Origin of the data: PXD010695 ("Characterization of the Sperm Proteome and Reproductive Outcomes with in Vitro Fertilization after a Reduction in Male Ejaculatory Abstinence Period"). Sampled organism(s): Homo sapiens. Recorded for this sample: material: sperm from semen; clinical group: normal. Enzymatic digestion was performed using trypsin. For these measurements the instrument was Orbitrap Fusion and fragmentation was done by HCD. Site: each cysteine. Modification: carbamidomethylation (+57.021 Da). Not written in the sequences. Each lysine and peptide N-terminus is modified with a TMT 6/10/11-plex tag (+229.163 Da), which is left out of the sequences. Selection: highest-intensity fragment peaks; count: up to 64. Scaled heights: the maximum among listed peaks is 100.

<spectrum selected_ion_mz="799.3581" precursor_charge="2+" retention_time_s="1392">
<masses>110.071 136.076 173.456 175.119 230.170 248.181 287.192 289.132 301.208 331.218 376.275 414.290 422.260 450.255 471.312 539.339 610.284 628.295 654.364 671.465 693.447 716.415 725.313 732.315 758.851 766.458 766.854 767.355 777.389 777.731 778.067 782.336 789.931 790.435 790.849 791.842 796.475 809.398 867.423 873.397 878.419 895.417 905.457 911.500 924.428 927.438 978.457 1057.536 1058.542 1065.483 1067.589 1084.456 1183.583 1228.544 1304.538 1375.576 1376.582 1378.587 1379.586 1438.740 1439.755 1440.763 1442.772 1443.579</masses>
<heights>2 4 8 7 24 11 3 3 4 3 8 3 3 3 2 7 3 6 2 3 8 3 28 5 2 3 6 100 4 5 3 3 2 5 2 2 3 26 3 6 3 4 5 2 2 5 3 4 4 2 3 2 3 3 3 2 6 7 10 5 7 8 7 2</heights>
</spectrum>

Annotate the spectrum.
175.119 y1 +R, 873.397 y7, 287.192 b1 +G, 450.255 b2 +Y, 610.284 b3 +C, 725.313 b4 +N[+0.9840], 782.336 b5 +G, 895.417 b6 +L, 289.132 y2-NH3, 809.398 y7-CH4SO, 924.428 y8-CH4SO, 1084.456 y9-CH4SO, 978.457 b7-CH4SO, 1065.483 b8-CH4SO, 1228.544 b9-CH4SO, 422.260 a2, 867.423 a6, 767.355 precursor-CH4SO++, 136.076 Imm-Y, 230.170 intact tag

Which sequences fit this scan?
- GYCN[+0.9840]GLM[+15.9949]SYMR, probability 0.90
- GYCN[+0.9840]GLMSYM[+15.9949]R, probability 0.05

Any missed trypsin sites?
No missed sites.

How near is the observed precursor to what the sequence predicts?
Error in ppm: +4.9 (calculated m/z 799.3542).

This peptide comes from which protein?
Probable inactive ribonuclease-like protein 13 (RNASE13, Q5GAN3), residues 50 to 60.